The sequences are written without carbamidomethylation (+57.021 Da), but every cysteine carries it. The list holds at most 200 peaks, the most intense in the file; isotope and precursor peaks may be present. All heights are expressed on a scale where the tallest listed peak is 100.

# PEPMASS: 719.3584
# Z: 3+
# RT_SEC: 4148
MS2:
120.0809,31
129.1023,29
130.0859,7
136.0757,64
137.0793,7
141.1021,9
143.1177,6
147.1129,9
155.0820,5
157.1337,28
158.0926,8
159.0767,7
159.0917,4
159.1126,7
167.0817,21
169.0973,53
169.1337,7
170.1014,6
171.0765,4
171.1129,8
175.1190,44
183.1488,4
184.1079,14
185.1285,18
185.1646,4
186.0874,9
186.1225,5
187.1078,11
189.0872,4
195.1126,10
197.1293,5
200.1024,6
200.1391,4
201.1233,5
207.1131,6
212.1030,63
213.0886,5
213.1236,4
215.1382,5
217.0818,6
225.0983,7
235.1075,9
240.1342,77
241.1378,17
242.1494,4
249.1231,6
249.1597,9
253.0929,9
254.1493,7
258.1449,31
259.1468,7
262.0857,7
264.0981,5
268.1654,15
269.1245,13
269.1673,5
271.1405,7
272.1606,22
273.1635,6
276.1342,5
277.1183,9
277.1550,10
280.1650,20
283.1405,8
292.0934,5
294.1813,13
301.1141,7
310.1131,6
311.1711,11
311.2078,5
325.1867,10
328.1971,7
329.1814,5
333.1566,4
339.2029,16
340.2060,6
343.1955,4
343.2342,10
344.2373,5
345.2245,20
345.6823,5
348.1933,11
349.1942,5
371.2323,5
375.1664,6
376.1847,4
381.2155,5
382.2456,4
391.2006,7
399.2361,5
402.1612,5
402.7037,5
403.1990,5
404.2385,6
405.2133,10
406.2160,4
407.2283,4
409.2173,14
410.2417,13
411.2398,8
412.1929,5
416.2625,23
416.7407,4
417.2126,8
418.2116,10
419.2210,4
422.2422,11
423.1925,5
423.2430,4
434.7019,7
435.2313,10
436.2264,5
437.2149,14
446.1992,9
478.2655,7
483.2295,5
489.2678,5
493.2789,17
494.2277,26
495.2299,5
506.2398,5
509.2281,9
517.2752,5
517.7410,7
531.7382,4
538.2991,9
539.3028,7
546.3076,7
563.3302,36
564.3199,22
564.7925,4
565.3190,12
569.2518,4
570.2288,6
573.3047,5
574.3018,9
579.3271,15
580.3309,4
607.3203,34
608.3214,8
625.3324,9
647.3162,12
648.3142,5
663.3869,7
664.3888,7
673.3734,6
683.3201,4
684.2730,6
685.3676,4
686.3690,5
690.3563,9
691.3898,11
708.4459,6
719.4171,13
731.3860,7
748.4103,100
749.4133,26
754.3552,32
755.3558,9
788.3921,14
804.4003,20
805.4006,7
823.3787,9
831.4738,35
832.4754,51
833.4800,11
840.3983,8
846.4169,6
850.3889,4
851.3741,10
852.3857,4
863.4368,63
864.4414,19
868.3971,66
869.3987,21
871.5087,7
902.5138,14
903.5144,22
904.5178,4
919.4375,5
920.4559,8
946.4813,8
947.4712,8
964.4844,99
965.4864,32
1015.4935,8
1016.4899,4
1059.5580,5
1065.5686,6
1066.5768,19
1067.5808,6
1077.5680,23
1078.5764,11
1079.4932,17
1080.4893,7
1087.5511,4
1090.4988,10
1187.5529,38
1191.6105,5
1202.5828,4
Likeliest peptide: AIDHGIM(ox)NPNITDGQFAGLR (very strong, 99%)
Molecular formula: C92H146N28O30S
Monoisotopic mass: 2155.0480 Da
Precursor error: +2.5 ppm
Matched intensity: 48%
Cleavages seen: 15 of 19
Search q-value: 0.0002
Species: Treponema denticola
Order taken from the database: A1-I2, D3-H4, G5-I6, G18-L19
Peak annotations: 120.0809 imm(F), 143.1177 internal-GI-CO, 157.1337 a2+, 158.0926 y1-NH3+, 171.1129 internal-GI, 175.1190 y1+, 184.1079 internal-NP-CO, 185.1285 b2+, 186.0874 internal-GQ, 189.0872 internal-TD-CO, 197.1293 internal-IT-H2O, 212.1030 internal-NP, 215.1382 internal-IT, 217.0818 internal-TD, 225.0983 internal-DH-CO, 242.1494 internal-AGL, 253.0929 internal-DH, 262.0857 internal-M(ox)N, 272.1606 a3+, 273.1635 a3+ isotope, 276.1342 internal-QF, 301.1141 internal-DGQ, 310.1131 internal-DHG, 311.1711 internal-NIT-H2O, 325.1867 internal-PNI, 328.1971 y3-NH3+, 329.1814 internal-NIT, 333.1566 internal-GQF, 345.2245 y3+, 399.2361 y4-NH3+, 402.1612 internal-TDGQ, 409.2173 a4+, 416.2625 y4+, 434.7019 b8++, 437.2149 b4+, 483.2295 b9++, 531.7382 b10-NH3++, 546.3076 y5-NH3+, 563.3302 y5+, 579.3271 a6+, 580.3309 a6+ isotope, 607.3203 b6+, 608.3214 b6+ isotope, 647.3162 b12++, 690.3563 b7-CH4SO+, 691.3898 y6+, 731.3860 y7-NH3+, 748.4103 y7+, 749.4133 y7+ isotope, 754.3552 b7+, 755.3558 b7+ isotope, 804.4003 b8-CH4SO+, 805.4006 b8-CH4SO+ isotope, 840.3983 a8+, 846.4169 y8-NH3+, 850.3889 b8-H2O+, 851.3741 b8-NH3+, 863.4368 y8+, 864.4414 y8+ isotope, 868.3971 b8+, 869.3987 b8+ isotope, 946.4813 y9-H2O+, 964.4844 y9+, 965.4864 y9+ isotope, 1015.4935 b10-CH4SO+, 1016.4899 b10-CH4SO+ isotope, 1059.5580 y10-H2O+, 1077.5680 y10+, 1078.5764 y10+ isotope, 1079.4932 b10+, 1080.4893 b10+ isotope, 1191.6105 y11+

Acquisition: Sample source (organism): Treponema denticola ATCC 35405. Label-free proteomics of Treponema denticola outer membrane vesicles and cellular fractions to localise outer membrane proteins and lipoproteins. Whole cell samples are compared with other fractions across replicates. The sample: strain: ATCC 35405. Protein digestion was performed with trypsin. Spectrometer: Q Exactive.